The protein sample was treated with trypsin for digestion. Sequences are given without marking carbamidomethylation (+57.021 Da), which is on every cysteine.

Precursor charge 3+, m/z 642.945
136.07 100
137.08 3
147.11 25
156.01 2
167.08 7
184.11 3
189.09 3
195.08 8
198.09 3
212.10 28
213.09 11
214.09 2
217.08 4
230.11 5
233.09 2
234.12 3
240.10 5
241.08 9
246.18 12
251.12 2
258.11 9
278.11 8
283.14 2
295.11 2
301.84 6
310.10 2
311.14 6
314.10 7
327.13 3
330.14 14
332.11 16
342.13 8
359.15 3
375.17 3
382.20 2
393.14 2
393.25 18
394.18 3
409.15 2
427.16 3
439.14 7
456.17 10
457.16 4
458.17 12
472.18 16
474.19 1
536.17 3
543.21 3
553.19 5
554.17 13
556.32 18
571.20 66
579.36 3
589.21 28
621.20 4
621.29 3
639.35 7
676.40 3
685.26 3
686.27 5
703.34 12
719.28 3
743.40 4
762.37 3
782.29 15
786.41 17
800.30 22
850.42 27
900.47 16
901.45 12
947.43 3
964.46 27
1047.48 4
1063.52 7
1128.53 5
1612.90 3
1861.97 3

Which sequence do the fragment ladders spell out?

Precursor at m/z 642.945 and 3+, hence neutral mass 1925.813 Da.

For the y series, read from the C-terminus and start from water plus a proton (19.018):
y1 147.11: +128.09 = K
y2 246.18: +99.07 = V
y3 393.25: +147.07 = F
y4 556.32: +163.07 = Y
y5 703.34: +147.02 = M(+15.99)
y6 850.42: +147.08 = F
y7 964.46: +114.04 = N
Step from the final y ion to the whole peptide (MH+): 962.36 = an unresolved gap

b ions in order from the N-terminus, measured from a proton (1.007):
b2 258.11: +257.10 = a gap that may be A + W, or C(+57.02) + P, or E + Q (this step gives no order)
b3 359.15: +101.04 = T
b4 474.19: +115.04 = D
b5 589.21: +115.02 = D
b6 686.27: +97.06 = P
b7 800.30: +114.03 = N

From b 800.30, y 964.46 and the neutral mass: 163.07 = Y

Putting the steps together: [257.10 Da]TDDPNYNFM[+15.9949]YFVK. This is not a full sequence.

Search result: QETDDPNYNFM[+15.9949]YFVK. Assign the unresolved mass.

257.10 = QE (calculated 257.101)
Calculated mass 1925.814 Da; observed 1925.813 Da.

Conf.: very high
Interpreted peaks:
147.11 → y1
246.18 → y2
393.25 → y3
556.32 → y4
703.34 → y5
850.42 → y6
964.46 → y7
621.29 → y9^2
258.11 → b2
359.15 → b3
474.19 → b4
589.21 → b5
686.27 → b6
800.30 → b7
639.35 → y5-CH4SO
900.47 → y7-CH4SO
947.43 → y7-NH3
1063.52 → y8-CH4SO
240.10 → b2-H2O
241.08 → b2-NH3
342.13 → b3-NH3
456.17 → b4-H2O
457.16 → b4-NH3
571.20 → b5-H2O
782.29 → b7-H2O
230.11 → a2
184.11 → int(PN-CO)
189.09 → int(TD-CO)
212.10 → int(PN)
213.09 → int(DP)
217.08 → int(TD)
278.11 → int(NY)
283.14 → int(YF-CO)
295.11 → int(FM[+15.9949])
311.14 → int(YF)
314.10 → int(TDD-H2O)
327.13 → int(DPN)
332.11 → int(TDD)
375.17 → int(PNY)
409.15 → int(NFM[+15.9949])
458.17 → int(FM[+15.9949]Y)